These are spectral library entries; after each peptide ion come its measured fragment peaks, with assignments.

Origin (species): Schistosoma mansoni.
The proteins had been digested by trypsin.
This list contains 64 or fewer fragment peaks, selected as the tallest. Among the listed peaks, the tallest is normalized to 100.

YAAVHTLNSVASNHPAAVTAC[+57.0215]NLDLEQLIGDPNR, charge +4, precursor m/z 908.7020
[386.214, 100%] "y3"; [558.263, 49%] "y5"; [671.347, 45%] "y6"; [784.432, 22%] "y7"
[912.488, 21%] "y8"; [1041.528, 16%] "y9"; [1269.643, 13%] "y11"; [501.241, 10%] "y4"
[1593.503, 7%]; [542.272, 7%] "b5"; [306.145, 7%] "b3"; [1465.711, 7%] "b14"
[369.188, 7%] "y3-NH3"; [643.320, 6%] "b6"; [901.451, 6%]; [978.506, 6%]
[756.404, 6%] "b7"; [1154.605, 6%] "y10"; [895.462, 5%] "y8-NH3"; [1593.769, 5%]
[275.081, 5%] "int. C[+57.0215]N"; [503.192, 5%] "int. C[+57.0215]NLD"; [1304.569, 5%]; [368.204, 5%] "y3-H2O"
[1127.581, 4%] "b11"; [371.194, 3%] "int. LEQ"; [398.413, 3%]; [1328.647, 3%] "b13"
[1013.467, 3%]; [1023.520, 3%] "y9-H2O"; [1179.554, 3%]; [1593.311, 2%]
[957.473, 2%] "b9"; [258.106, 2%]; [1489.728, 2%]; [1068.518, 2%] "b21++"
[1682.433, 2%]; [2009.990, 2%]; [1468.686, 2%]; [1249.552, 2%]
[398.381, 2%]; [394.182, 2%]; [377.219, 2%]; [1137.069, 2%]
[514.279, 2%] "a5"; [1329.628, 2%]; [658.251, 2%]; [655.286, 2%]
[878.461, 2%]; [1044.455, 2%]; [388.165, 2%] "int. C[+57.0215]NL"; [486.167, 2%]
[1007.507, 2%]; [805.334, 1%]; [483.229, 1%] "y4-H2O"; [358.161, 1%] "int. DLE"
[486.221, 1%] "int. DLEQ"; [574.232, 1%]; [295.110, 1%]; [567.788, 1%]
[497.371, 1%]; [398.443, 1%]; [339.203, 1%] "int. PAAV"; [411.336, 1%]
How sure: high, 99%

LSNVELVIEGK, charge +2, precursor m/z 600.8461
[86.097, 100%] "Imm-L/I"; [787.455, 53%] "y7"; [87.056, 34%] "Imm-N"; [446.261, 34%] "y4"
[315.166, 33%] "b3"; [658.414, 27%] "y6"; [204.134, 26%] "y2"; [243.109, 26%]
[186.124, 25%] "y2-H2O"; [545.329, 23%] "y5"; [333.177, 22%] "y3"; [342.202, 19%] "int. VEL"
[173.128, 17%] "a2"; [201.123, 16%] "b2"; [1000.565, 15%] "y9"; [356.193, 15%]
[129.102, 15%] "y1-H2O"; [1087.594, 12%] "y10"; [886.525, 12%] "y8"; [243.133, 11%] "int. EL"
[456.245, 11%] "int. NVEL"; [136.076, 10%]; [84.081, 10%] "Imm-K-NH3"; [202.082, 10%] "int. SN"
[343.162, 8%] "int. NVE"; [297.156, 8%] "b3-H2O"; [769.444, 7%] "y7-H2O"; [214.119, 7%] "int. NV"
[120.081, 5%]; [155.118, 5%]; [110.072, 5%]; [132.076, 5%]
[226.082, 5%]; [555.313, 5%]; [169.097, 5%]; [386.240, 5%]
[543.276, 5%] "b5"; [213.160, 5%] "int. LV"; [642.345, 5%]; [229.118, 4%] "int. VE"
[84.044, 4%] "Imm-E-H2O"; [185.165, 4%] "int. LV-CO"; [88.040, 4%]; [441.273, 4%] "int. VELV"
[175.119, 4%]; [401.962, 3%]; [147.113, 3%] "y1"; [498.255, 3%]
[413.168, 3%]; [183.113, 3%] "b2-H2O"; [130.086, 3%] "y1-NH3"; [430.193, 3%] "int. SNVE"
[339.167, 3%]; [324.193, 2%] "int. VEL-H2O"; [471.246, 2%]; [1070.565, 2%] "y10-NH3"
[983.540, 2%] "y9-NH3"; [525.269, 2%] "b5-H2O"; [1160.239, 2%]; [101.071, 2%]
[455.288, 2%] "int. ELVI"; [561.304, 2%]; [679.309, 2%]; [413.275, 2%]
How sure: high, 99%

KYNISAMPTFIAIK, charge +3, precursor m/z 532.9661
[789.488, 100%] "y7"; [677.362, 76%] "b6"; [692.434, 41%] "y6"; [129.102, 40%] "y1-H2O"
[530.297, 39%] "int. PTFIA"; [771.476, 26%] "y7-H2O"; [346.176, 24%] "int. PTF"; [120.081, 24%] "Imm-F"
[591.386, 24%] "y5"; [331.234, 23%] "y3"; [702.419, 23%]; [649.367, 22%] "a6"
[147.113, 21%] "y1"; [1571.509, 21%]; [130.086, 21%] "y1-NH3"; [1571.805, 19%]
[328.165, 17%] "int. PTF-H2O"; [755.466, 16%]; [136.076, 16%] "Imm-Y"; [332.197, 15%] "int. FIA"
[564.276, 15%]; [808.402, 15%] "b7"; [459.261, 15%] "int. PTFI"; [502.303, 15%]
[431.266, 14%]; [444.319, 13%] "y4"; [643.381, 13%] "int. PTFIAI"; [659.351, 13%] "b6-H2O"
[110.071, 13%]; [159.113, 12%]; [199.108, 12%] "int. PT"; [519.291, 12%] "b4"
[372.192, 12%]; [433.244, 11%] "int. TFIA"; [512.289, 11%]; [198.162, 11%]
[660.339, 11%] "b6-NH3"; [260.197, 11%] "y2"; [181.097, 11%] "int. PT-H2O"; [406.208, 11%] "b3"
[652.366, 11%]; [443.230, 10%]; [183.149, 9%]; [588.315, 9%] "b5-H2O"
[417.214, 8%]; [546.267, 8%]; [878.535, 8%]; [171.113, 8%] "int. PT-CO"
[187.108, 7%]; [389.183, 7%] "b3-NH3"; [233.165, 7%] "int. FI-CO"; [278.114, 7%] "int. YN"
[261.160, 7%] "int. FI"; [368.194, 7%]; [244.166, 7%]; [249.124, 6%] "int. TF"
[362.209, 6%] "int. TFI"; [228.135, 6%] "int. NI"; [200.140, 6%] "int. NI-CO"; [211.144, 5%]
[529.242, 5%]; [159.092, 5%]; [175.119, 5%]; [292.166, 5%] "b2"
How sure: high, 99%

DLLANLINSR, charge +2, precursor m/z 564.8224
[86.097, 100%] "Imm-L/I"; [201.123, 33%] "a2"; [120.081, 25%]; [787.441, 22%] "y7"
[229.118, 21%] "b2"; [110.071, 20%]; [136.076, 17%]; [716.404, 16%] "y6"
[84.081, 13%]; [129.102, 12%]; [175.119, 11%] "y1"; [489.278, 9%] "y4"
[147.113, 9%]; [84.045, 8%]; [130.086, 8%]; [185.165, 8%]
[917.459, 6%]; [602.363, 6%] "y5"; [169.133, 6%]; [299.171, 5%] "int. LAN"
[149.023, 5%]; [102.055, 5%]; [376.193, 5%] "y3"; [900.525, 5%] "y8"
[288.203, 5%]; [228.134, 5%] "int. NL"; [217.136, 5%]; [101.071, 4%]
[183.112, 4%]; [157.133, 4%] "int. LA-CO"; [342.201, 4%] "b3"; [199.180, 4%] "int. LL-CO"
[317.175, 4%]; [359.170, 4%] "y3-NH3"; [186.087, 3%] "int. AN"; [491.245, 3%]
[185.128, 3%] "int. LA"; [183.149, 3%]; [259.123, 3%]; [133.043, 3%]
[200.139, 3%] "int. NL-CO"; [315.177, 3%]; [213.159, 3%]; [215.139, 3%]
[173.128, 3%]; [489.248, 3%]; [197.128, 3%]; [87.055, 2%] "Imm-N"
[112.087, 2%] "Imm-R-NH3"; [141.102, 2%]; [243.132, 2%]; [207.098, 2%]
[227.174, 2%] "int. LL"; [143.118, 2%]; [789.434, 2%]; [262.151, 2%] "y2"
[233.163, 2%]; [88.040, 2%] "a1"; [829.445, 2%]; [204.134, 2%]
[251.150, 2%]; [675.333, 2%]; [115.086, 2%]; [770.415, 2%] "y7-NH3"
How sure: high, 99%